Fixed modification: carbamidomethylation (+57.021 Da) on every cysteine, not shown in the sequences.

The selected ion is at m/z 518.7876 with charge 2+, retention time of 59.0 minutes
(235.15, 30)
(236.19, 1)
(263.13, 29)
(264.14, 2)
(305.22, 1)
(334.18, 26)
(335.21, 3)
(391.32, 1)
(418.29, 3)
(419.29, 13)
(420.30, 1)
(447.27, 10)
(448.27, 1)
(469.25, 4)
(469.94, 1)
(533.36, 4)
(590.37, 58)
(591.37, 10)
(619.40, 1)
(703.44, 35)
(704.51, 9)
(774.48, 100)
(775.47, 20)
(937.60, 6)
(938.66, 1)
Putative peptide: VYAIGDLSAK, probability 99%
Mods: none
Calculated monoisotopic mass: 1035.5601 Da
Error: +0.6 ppm
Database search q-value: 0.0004
Protein match: Dihydrolipoyl dehydrogenase (pdhD, Q600F1)
Location: 456-465
Protein's organism: Mesomycoplasma hyopneumoniae
Measured neutral mass: 1035.561 Da
Order not fixed by the main ion series: S8-K10
Fragment matches: 235.15: a2+; 263.13: b2+; 305.22: y3+; 334.18: b3+; 418.29: y4+; 419.29: a4+; 447.27: b4+; 448.27: b4+ isotope; 469.25: y9++; 533.36: y5+; 590.37: y6+; 591.37: y6+ isotope; 619.40: b6+; 703.44: y7+; 704.51: y7+ isotope; 774.48: y8+; 775.47: y8+ isotope; 937.60: y9+; 938.66: y9+ isotope

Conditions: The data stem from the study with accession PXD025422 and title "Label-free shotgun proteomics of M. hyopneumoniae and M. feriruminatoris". The study's record names Mesomycoplasma hyopneumoniae 232 and Mycoplasma feriruminatoris. Washed cell pellets lysed in urea or SDS (FASP) buffer, reduced, alkylated, digested with Lys-C then trypsin, C18 desalted; nanoLC C18 120 min gradient on LTQ-Orbitrap Velos Pro, positive DDA top-20 CID. Sample details: strain: 232; material: cells; medium: Hayflick medium without glucose with 0.5% sodium pyruvate; time: 48 h growth. The protease here was trypsin. For these measurements the instrument was LTQ Orbitrap Velos and fragmentation was done by CID. Low-resolution MS/MS; allow 0.5 m/z on fragment masses.